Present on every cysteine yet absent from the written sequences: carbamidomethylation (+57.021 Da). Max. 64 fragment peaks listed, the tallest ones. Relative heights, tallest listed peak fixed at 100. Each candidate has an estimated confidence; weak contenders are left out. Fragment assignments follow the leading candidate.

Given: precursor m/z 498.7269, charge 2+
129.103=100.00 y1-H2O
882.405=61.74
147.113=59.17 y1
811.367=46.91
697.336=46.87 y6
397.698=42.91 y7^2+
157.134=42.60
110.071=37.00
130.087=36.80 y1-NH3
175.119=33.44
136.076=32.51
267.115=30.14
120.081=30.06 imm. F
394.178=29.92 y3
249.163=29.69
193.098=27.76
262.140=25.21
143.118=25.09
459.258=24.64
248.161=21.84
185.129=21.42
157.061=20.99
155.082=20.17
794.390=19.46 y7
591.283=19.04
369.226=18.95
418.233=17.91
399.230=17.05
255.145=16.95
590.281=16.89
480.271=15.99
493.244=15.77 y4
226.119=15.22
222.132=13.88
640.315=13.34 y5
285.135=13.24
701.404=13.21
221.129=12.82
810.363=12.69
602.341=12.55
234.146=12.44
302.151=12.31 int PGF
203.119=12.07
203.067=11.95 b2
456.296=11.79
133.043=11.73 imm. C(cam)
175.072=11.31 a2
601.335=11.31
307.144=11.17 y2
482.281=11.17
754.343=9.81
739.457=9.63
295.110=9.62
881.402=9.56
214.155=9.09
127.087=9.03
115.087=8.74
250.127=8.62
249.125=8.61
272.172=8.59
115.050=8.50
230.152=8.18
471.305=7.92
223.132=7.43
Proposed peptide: SDPGFVSCK [firm]
Modified residues: only the fixed ones
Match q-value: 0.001
Protein: 1,4-alpha-glucan branching enzyme (A0A8R2GAR6)
Residues: 584-592
Neutral mass: 995.439 Da

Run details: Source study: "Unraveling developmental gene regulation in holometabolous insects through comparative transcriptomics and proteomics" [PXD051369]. Source species: Bombyx mori. Conditions of this sample: material: whole animal; time: pupa, day 3 post-pupation; stage: pupa. Digestion was done with trypsin. Precursors were fragmented using HCD; instrument: Orbitrap Exploris 480.